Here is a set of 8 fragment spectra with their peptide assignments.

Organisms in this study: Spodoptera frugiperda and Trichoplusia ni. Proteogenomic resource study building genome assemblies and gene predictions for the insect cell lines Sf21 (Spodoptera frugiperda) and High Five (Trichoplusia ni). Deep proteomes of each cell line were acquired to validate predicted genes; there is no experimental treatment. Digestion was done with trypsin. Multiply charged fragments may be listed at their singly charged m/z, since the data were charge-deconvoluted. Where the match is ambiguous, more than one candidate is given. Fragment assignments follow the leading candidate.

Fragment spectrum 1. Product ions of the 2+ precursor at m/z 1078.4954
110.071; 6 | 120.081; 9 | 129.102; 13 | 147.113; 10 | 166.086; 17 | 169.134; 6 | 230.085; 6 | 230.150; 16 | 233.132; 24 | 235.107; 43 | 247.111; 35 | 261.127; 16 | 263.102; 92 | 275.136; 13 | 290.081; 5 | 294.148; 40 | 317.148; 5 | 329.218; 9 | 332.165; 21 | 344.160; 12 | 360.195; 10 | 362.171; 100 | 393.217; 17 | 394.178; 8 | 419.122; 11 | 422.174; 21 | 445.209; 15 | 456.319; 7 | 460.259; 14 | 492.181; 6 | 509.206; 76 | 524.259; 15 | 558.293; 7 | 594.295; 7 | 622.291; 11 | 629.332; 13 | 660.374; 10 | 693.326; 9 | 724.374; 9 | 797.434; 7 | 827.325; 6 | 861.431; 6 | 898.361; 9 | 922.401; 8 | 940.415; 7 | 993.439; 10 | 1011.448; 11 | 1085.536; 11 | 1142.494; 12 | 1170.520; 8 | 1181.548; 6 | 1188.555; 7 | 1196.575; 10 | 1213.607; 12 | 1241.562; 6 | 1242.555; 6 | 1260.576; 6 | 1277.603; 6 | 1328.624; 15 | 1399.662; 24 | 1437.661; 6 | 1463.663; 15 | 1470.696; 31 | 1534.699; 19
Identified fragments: {"110.071": "imm. H", "120.081": "imm. F", "129.102": "y1-H2O", "147.113": "y1", "230.150": "y2-CH4SO", "233.132": "int(M[Oxidation]I-CO)", "235.107": "a2", "247.111": "int(VM[Oxidation])", "261.127": "int(M[Oxidation]I)", "263.102": "b2", "294.148": "y2", "329.218": "y3-CH4SO", "332.165": "int(M[Oxidation]IA)", "344.160": "b3-H2O", "360.195": "int(VM[Oxidation]I)", "362.171": "b3", "393.217": "y3", "394.178": "int(FVM[Oxidation])", "445.209": "b4-CH4SO", "460.259": "y4-CH4SO", "509.206": "b4", "524.259": "y4", "558.293": "b5-CH4SO", "594.295": "a5", "622.291": "b5", "629.332": "b6-CH4SO", "660.374": "y6-CH4SO", "693.326": "b6", "724.374": "y6", "797.434": "y7-CH4SO", "861.431": "y7", "1085.536": "y10-CH4SO", "1260.576": "y11-NH3", "1277.603": "y11", "1328.624": "y12-CH4SO", "1399.662": "y13-CH4SO", "1463.663": "y13", "1470.696": "y14-CH4SO", "1534.699": "y14"}
Top hit: DFVM[Oxidation]IAADQSNSHSIMVM[Oxidation]K, probability 98%
Formula: C90H146N24O31S3 | Theoretical neutral mass: 2154.9748 Da | Matched intensity: 79% | Cleavages seen: 12 of 18

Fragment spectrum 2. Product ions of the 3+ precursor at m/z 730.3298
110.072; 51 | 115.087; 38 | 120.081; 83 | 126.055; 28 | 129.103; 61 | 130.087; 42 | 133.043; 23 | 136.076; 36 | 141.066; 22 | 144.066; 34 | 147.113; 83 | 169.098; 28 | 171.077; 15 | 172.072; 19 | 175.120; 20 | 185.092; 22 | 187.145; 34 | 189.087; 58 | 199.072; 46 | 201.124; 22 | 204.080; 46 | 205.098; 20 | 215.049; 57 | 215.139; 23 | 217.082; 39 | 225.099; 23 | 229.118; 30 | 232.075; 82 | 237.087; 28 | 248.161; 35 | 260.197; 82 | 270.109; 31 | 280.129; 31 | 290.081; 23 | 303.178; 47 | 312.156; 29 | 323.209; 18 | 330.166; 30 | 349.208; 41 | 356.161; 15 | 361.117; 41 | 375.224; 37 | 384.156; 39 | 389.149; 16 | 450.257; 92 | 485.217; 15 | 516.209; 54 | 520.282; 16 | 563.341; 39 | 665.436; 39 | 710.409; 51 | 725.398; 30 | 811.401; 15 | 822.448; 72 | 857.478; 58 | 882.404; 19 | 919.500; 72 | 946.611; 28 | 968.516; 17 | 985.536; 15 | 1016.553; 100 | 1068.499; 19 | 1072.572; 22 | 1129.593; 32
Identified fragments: {"110.072": "imm. H", "129.103": "y1-H2O", "130.087": "y1-NH3", "133.043": "imm. C(cam)", "136.076": "imm. Y", "147.113": "y1", "204.080": "a2", "232.075": "b2", "260.197": "y2", "361.117": "b3", "375.224": "y3", "389.149": "int(C[Carbamidomethyl]EV)", "485.217": "int(LSHM[Oxidation])", "811.401": "y6", "1068.499": "y9-CH4SO"}
Top hit: AC[Carbamidomethyl]EVLSHM[Oxidation]LSSM[Oxidation]C[Carbamidomethyl]YIDLK, probability 90%
Formula: C91H149N23O31S4 | Theoretical neutral mass: 2187.9673 Da | Matched intensity: 27% | Cleavages seen: 6 of 17

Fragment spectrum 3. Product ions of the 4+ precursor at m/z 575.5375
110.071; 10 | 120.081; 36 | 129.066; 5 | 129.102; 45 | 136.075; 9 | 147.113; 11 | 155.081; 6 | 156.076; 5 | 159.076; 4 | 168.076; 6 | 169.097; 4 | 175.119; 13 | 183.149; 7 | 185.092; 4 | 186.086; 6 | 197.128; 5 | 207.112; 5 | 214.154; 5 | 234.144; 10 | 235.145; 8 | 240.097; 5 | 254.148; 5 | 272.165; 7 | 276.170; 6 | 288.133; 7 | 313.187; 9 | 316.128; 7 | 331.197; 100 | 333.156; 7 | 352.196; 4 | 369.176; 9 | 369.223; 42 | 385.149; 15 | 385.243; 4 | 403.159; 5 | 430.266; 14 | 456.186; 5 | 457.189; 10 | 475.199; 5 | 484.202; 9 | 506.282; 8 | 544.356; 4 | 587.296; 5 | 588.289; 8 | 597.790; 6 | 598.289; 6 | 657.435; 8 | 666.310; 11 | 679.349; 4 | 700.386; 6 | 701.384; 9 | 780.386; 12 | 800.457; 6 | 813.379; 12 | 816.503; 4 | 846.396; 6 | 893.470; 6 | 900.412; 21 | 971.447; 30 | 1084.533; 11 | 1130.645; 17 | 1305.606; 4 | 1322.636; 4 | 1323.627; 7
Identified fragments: {"110.071": "imm. H", "120.081": "imm. F", "175.119": "y1", "207.112": "b4-NH3 2+", "254.148": "int(PGV)", "276.170": "b2", "313.187": "int(QIA)", "352.196": "y3-NH3", "369.176": "int(PGVD)", "369.223": "y3", "484.202": "int(PGVDD)", "506.282": "y4", "597.790": "y10-H2O 2+", "598.289": "y10-NH3 2+", "666.310": "y5", "813.379": "y6", "846.396": "b8", "900.412": "y7", "971.447": "y8", "1084.533": "y9", "1322.636": "y11-H2O", "1323.627": "y11-NH3"}
Top hit: FKPGVDDSLQQIASFC[Carbamidomethyl]HPPR, probability 99%
Formula: C102H155N29O30S | Theoretical neutral mass: 2298.1215 Da | Matched intensity: 39% | Cleavages seen: 10 of 19

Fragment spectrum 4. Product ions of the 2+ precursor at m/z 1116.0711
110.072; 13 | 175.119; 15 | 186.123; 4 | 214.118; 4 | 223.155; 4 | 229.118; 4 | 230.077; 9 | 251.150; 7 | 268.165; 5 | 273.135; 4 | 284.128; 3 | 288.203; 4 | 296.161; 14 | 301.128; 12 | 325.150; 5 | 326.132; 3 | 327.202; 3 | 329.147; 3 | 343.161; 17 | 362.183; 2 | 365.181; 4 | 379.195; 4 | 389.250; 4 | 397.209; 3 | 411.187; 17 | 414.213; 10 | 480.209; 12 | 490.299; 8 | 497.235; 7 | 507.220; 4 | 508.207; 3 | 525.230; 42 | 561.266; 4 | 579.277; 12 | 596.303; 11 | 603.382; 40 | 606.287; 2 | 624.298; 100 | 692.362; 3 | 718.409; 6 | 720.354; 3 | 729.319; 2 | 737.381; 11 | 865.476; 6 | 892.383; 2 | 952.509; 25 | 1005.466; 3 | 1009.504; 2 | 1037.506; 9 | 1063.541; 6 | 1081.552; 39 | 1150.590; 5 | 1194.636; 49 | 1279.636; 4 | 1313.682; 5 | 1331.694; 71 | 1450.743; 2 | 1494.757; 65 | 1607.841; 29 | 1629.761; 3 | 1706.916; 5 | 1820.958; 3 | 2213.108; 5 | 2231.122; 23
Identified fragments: {"110.072": "imm. H", "175.119": "y1", "186.123": "int(NV-CO)", "214.118": "int(NV)", "223.155": "int(HL-CO)", "229.118": "int(LD)", "230.077": "int(DN)", "251.150": "int(HL)", "268.165": "a3", "273.135": "int(YH-CO)", "288.203": "y2", "296.161": "b3", "301.128": "int(YH)", "327.202": "int(NVI)", "329.147": "int(DNV)", "343.161": "int(LDN)", "389.250": "y3", "411.187": "b4", "414.213": "int(IYH)", "490.299": "y4", "497.235": "a5", "507.220": "b5-H2O", "508.207": "b5-NH3", "525.230": "b5", "596.303": "a6", "603.382": "y5", "606.287": "b6-H2O", "624.298": "b6", "718.409": "y6", "720.354": "b7-NH3", "737.381": "b7", "865.476": "y7", "952.509": "y8", "1009.504": "a9", "1037.506": "b9", "1063.541": "y9-H2O", "1081.552": "y9", "1150.590": "b10", "1194.636": "y10", "1279.636": "b11", "1313.682": "y11-H2O", "1331.694": "y11", "1494.757": "y12", "1607.841": "y13", "1706.916": "y14", "1820.958": "y15", "2231.122": "precursor"}
Top hit: [Gln->pyro-Glu]-QALDNVIYHLESFDITTIR, probability 99%
Formula: C101H155N25O32 | Theoretical neutral mass: 2230.1270 Da | Matched intensity: 91% | Cleavages seen: 16 of 18

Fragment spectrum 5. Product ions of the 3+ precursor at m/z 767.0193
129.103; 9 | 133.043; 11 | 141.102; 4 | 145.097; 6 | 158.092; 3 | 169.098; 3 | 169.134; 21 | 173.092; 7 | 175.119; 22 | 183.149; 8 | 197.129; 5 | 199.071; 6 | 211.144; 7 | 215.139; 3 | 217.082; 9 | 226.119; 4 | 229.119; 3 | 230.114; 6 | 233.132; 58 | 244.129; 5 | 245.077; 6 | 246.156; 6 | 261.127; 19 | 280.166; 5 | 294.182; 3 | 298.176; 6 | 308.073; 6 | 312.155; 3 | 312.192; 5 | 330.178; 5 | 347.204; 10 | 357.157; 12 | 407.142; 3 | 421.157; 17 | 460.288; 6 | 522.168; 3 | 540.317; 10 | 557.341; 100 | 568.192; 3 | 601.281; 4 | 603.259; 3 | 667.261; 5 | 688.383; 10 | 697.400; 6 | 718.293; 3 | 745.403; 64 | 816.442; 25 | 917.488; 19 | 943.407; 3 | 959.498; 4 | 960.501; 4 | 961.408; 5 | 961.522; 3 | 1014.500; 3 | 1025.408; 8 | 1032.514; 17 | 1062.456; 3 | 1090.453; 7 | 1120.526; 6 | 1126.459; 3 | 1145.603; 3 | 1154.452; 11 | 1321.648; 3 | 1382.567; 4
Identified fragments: {"133.043": "imm. C(cam)", "145.097": "int(TA-CO)", "158.092": "y1-NH3", "173.092": "int(TA)", "175.119": "y1", "183.149": "int(PL-CO)", "197.129": "b2-CH4SO", "199.071": "int(DT-H2O)", "211.144": "int(PL)", "215.139": "int(LT)", "217.082": "int(DT)", "229.119": "int(LD)", "230.114": "int(TAG)", "233.132": "a2", "244.129": "int(DK)", "245.077": "int(DE)", "246.156": "y2", "261.127": "b2", "294.182": "int(PLT-H2O)", "308.073": "int(C[Carbamidomethyl]M[Oxidation])", "312.192": "int(PLT)", "330.178": "y3-NH3", "347.204": "y3", "357.157": "b3-CH4SO", "407.142": "int(C[Carbamidomethyl]M[Oxidation]V)", "421.157": "b3", "460.288": "y4", "522.168": "int(C[Carbamidomethyl]M[Oxidation]VD)", "540.317": "y5-NH3", "557.341": "y5", "568.192": "b4", "603.259": "b5-CH4SO", "667.261": "b5", "688.383": "y6", "718.293": "b6-CH4SO", "745.403": "y7", "816.442": "y8", "917.488": "y9", "961.408": "b8-CH4SO", "1014.500": "y10-H2O", "1025.408": "b8", "1032.514": "y10", "1090.453": "b9-CH4SO", "1126.459": "a9", "1145.603": "y11", "1154.452": "b9", "1382.567": "b11"}
Top hit: M[Oxidation]LC[Carbamidomethyl]M[Oxidation]VDKDELDTAGMPLTAR, probability 99%
Formula: C93H159N25O34S4 | Theoretical neutral mass: 2298.0364 Da | Matched intensity: 86% | Cleavages seen: 16 of 19 | Protein's organism: Spodoptera frugiperda

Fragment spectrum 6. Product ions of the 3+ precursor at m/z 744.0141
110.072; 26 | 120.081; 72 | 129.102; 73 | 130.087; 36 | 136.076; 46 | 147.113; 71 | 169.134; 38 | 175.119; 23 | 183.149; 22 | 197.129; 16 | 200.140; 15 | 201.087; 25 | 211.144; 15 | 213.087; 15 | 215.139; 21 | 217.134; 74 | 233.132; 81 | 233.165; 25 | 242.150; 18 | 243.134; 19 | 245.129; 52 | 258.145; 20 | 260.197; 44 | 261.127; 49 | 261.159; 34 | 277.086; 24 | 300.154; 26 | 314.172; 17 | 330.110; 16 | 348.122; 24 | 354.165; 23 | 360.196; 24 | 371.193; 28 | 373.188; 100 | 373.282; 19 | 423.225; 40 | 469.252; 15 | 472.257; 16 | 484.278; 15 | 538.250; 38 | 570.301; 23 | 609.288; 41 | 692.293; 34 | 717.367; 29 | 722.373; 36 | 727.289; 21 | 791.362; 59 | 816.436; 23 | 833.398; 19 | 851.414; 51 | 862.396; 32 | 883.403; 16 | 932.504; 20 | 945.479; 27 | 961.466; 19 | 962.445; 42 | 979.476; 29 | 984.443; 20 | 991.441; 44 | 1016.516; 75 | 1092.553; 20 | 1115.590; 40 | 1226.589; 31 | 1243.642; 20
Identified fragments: {"120.081": "imm. F", "129.102": "y1-H2O", "130.087": "y1-NH3", "147.113": "y1", "242.150": "int(AVA)", "258.145": "b2", "300.154": "int(VAE)", "314.172": "int(ELA)", "330.110": "int(AEM[Oxidation]-H2O)", "348.122": "int(AEM[Oxidation])", "371.193": "int(IQE)", "423.225": "y3", "484.278": "int(IQEL)", "538.250": "y4", "609.288": "y5", "692.293": "b6", "722.373": "y6", "791.362": "b7", "833.398": "y7-H2O", "851.414": "y7", "862.396": "b8", "961.466": "y8-H2O", "962.445": "y8-NH3", "979.476": "y8", "991.441": "b9", "1092.553": "y9"}
Top hit: KEDM[Oxidation]TAVAEM[Oxidation]IQELADFEK, probability 99%
Formula: C94H152N22O36S2 | Theoretical neutral mass: 2229.0181 Da | Matched intensity: 43% | Cleavages seen: 13 of 18 | Protein's organism: Spodoptera frugiperda

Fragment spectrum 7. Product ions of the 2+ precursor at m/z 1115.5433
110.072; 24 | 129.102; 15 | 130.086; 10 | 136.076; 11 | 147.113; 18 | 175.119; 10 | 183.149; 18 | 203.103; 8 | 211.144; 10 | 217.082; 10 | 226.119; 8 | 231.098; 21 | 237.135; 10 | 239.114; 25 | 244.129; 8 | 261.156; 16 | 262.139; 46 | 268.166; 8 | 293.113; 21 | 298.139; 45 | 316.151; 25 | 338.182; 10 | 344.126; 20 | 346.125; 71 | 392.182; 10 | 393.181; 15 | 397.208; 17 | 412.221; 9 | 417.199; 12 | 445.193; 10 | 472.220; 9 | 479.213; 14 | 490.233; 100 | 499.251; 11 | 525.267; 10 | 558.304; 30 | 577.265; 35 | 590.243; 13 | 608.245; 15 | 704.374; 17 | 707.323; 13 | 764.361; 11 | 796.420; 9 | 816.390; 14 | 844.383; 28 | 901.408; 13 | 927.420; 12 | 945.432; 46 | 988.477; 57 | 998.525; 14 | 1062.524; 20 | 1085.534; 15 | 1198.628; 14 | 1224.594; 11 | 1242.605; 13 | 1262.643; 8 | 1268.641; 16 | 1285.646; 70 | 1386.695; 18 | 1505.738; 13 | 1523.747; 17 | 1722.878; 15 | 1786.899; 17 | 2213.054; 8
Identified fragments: {"110.072": "imm. H", "129.102": "y1-H2O", "130.086": "y1-NH3", "136.076": "imm. Y", "147.113": "y1", "183.149": "int(LP-CO)", "211.144": "int(LP)", "217.082": "b2", "237.135": "int(VH)", "239.114": "int(HT)", "244.129": "y2-H2O", "262.139": "y2", "293.113": "int(YE)", "298.139": "b3-H2O", "316.151": "b3", "338.182": "int(VHT)", "344.126": "int(PMD)", "392.182": "int(VYE)", "393.181": "y3", "412.221": "int(LPSN)", "472.220": "y4-H2O", "479.213": "b4", "490.233": "y4", "499.251": "int(PSNLS)", "577.265": "y5", "590.243": "b5-H2O", "707.323": "b6", "816.390": "a7", "844.383": "b7", "927.420": "b8-H2O", "945.432": "b8", "988.477": "y9", "1224.594": "b11-H2O", "1242.605": "b11", "1285.646": "y12", "1386.695": "y13", "1505.738": "y14-H2O", "1523.747": "y14"}
Top hit: DTVYEVHTPSLPSNLSPMDK, probability 99%
Formula: C97H152N24O34S | Theoretical neutral mass: 2229.0623 Da | Matched intensity: 67% | Cleavages seen: 12 of 19

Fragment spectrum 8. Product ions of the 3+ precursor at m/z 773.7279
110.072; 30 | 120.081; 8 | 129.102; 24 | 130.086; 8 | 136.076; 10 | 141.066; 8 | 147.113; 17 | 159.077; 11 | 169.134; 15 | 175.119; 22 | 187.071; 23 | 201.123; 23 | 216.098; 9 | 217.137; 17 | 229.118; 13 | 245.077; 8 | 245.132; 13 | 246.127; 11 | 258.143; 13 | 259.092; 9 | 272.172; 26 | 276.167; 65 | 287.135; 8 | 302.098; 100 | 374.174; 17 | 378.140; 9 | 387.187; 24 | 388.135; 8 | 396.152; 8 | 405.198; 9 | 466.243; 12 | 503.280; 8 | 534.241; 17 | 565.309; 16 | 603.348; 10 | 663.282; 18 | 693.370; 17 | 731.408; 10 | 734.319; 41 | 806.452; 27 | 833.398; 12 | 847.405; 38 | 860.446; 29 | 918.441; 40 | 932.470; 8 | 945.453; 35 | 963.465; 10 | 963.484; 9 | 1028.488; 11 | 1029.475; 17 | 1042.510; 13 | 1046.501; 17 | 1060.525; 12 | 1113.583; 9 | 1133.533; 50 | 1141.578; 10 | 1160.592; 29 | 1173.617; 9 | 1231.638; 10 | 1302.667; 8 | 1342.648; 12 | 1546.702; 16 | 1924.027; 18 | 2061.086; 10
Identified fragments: {"110.072": "imm. H", "175.119": "y1", "259.092": "b2", "276.167": "y2", "378.140": "b3-H2O", "396.152": "b3", "603.348": "y5", "731.408": "y6", "860.446": "y7", "945.453": "b8-H2O", "963.465": "b8", "1042.510": "b9-H2O", "1060.525": "b9", "1141.578": "b10-H2O", "1160.592": "y10", "1342.648": "b12-H2O", "1924.027": "y17", "2061.086": "y18"}
Top hit: EEHTVRPNPVSNVEQLVDTR, probability 99%
Formula: C97H159N31O35 | Theoretical neutral mass: 2318.1615 Da | Matched intensity: 29% | Cleavages seen: 10 of 19